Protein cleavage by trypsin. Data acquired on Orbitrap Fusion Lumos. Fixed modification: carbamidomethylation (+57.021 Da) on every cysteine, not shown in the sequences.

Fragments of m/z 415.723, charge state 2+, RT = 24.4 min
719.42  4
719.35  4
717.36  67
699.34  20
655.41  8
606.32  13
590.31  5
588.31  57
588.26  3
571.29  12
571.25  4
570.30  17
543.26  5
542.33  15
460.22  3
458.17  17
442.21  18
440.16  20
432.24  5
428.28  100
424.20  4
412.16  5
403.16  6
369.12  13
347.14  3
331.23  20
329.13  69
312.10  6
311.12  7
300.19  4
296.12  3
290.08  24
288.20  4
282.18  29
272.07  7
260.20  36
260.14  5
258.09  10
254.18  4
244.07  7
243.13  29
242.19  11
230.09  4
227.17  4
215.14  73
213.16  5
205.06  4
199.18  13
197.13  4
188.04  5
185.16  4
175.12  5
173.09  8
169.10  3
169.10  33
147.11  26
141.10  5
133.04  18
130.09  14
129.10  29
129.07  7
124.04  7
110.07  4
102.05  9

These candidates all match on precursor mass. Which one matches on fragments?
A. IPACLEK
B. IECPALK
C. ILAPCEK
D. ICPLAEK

Chosen: B (IECPALK).

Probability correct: 99%
Ions assigned:
* 147.11 = y1
* 260.20 = y2
* 331.23 = y3
* 428.28 = y4
* 588.31 = y5
* 717.36 = y6
* 243.13 = b2
* 403.16 = b3
* 571.25 = b5
* 129.10 = y1-H2O
* 130.09 = y1-NH3
* 242.19 = y2-H2O
* 571.29 = y5-NH3
* 699.34 = y6-H2O
* 215.14 = a2
* 543.26 = a5
* 141.10 = PA-CO internal
* 169.10 = PA internal
* 230.09 = CP-CO internal
* 258.09 = CP internal
* 272.07 = EC-H2O internal
* 282.18 = PAL internal
* 290.08 = EC internal
* 329.13 = CPA internal
* 442.21 = CPAL internal
* 458.17 = ECPA internal
* 102.05 = immonium E
* 133.04 = immonium C(cam)